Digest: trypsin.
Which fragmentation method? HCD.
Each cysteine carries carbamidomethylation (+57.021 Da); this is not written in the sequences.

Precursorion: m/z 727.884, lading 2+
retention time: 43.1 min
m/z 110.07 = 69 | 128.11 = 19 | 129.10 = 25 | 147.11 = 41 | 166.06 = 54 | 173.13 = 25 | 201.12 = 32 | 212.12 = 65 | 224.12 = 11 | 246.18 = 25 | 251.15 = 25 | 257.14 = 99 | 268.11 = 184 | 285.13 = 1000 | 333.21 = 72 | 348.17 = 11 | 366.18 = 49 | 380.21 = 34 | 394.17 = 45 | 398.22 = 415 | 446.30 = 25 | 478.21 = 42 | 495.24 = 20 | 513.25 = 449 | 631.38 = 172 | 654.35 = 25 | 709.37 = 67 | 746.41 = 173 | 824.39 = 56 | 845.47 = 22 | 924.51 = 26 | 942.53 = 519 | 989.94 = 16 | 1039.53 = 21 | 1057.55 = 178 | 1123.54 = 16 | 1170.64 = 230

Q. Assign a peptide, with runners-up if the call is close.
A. FHLDPVN(+0.98)GQISVK, confident, 99%

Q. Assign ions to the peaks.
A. imm H at 110.07 | y1-H2O at 129.10 | y1 at 147.11 | int. IS-CO at 173.13 | int. IS at 201.12 | y2 at 246.18 | int. HL at 251.15 | a2 at 257.14 | b2 at 285.13 | y3 at 333.21 | int. HLD at 366.18 | b3-H2O at 380.21 | b3 at 398.22 | y4 at 446.30 | b4-H2O at 495.24 | b4 at 513.25 | y6 at 631.38 | y12 2+ at 654.35 | b6 at 709.37 | y7 at 746.41 | b7 at 824.39 | y8 at 845.47 | y9-H2O at 924.51 | y9 at 942.53 | y10 at 1057.55 | y11 at 1170.64

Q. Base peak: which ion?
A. The ion at m/z 285.13 is b2, corresponding to the first 2 residues (FH), charge 1+.

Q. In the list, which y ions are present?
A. y1, y2, y3, y4, y6, y7, y8, y9, y10, y11 and y12.

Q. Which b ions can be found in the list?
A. b2, b3, b4, b6 and b7.

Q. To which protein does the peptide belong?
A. Protocadherin alpha-3 (PCDHA3, Q9Y5H8), residues 293 to 305.